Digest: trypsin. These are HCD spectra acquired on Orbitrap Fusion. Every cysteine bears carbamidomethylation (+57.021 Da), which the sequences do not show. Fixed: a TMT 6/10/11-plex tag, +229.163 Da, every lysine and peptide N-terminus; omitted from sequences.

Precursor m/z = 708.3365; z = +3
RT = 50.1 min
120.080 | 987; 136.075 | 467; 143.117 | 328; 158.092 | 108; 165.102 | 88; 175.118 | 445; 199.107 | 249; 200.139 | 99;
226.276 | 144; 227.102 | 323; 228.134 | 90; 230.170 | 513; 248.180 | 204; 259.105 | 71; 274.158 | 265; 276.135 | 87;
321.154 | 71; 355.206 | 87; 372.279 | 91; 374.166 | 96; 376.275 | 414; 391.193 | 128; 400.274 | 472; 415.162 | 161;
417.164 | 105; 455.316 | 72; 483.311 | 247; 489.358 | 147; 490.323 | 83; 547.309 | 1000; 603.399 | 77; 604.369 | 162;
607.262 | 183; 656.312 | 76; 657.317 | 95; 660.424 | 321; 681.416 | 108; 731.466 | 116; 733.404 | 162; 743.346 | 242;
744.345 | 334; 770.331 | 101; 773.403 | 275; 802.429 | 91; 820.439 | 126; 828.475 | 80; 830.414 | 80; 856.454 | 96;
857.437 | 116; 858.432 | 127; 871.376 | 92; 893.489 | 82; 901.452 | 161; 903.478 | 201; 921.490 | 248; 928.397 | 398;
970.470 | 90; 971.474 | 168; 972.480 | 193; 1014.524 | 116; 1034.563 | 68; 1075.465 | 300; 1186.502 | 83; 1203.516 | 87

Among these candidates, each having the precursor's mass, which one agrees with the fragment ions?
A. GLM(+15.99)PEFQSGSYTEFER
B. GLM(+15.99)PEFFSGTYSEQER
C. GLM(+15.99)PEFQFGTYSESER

Candidate C. Series b and y, matched ions: 6 for A, 5 for B and 11 for C.

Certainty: 0.99
Assignments: 175.118 = y1+ | 391.193 = y3+ | 607.262 = y5+ | 770.331 = y6+ | 871.376 = y7+ | 928.397 = y8+ | 1075.465 = y9+ | 1203.516 = y10+ | 400.274 = b2+ | 547.309 = b3+ | 773.403 = b5+ | 158.092 = y1-NH3+ | 374.166 = y3-NH3+ | 1186.502 = y10-NH3+ | 483.311 = b3-CH4SO+ | 372.279 = a2+ | 199.107 = PE-CO internal | 227.102 = PE internal | 276.135 = FQ internal | 120.080 = Imm-F | 136.075 = Imm-Y | 230.170 = intact tag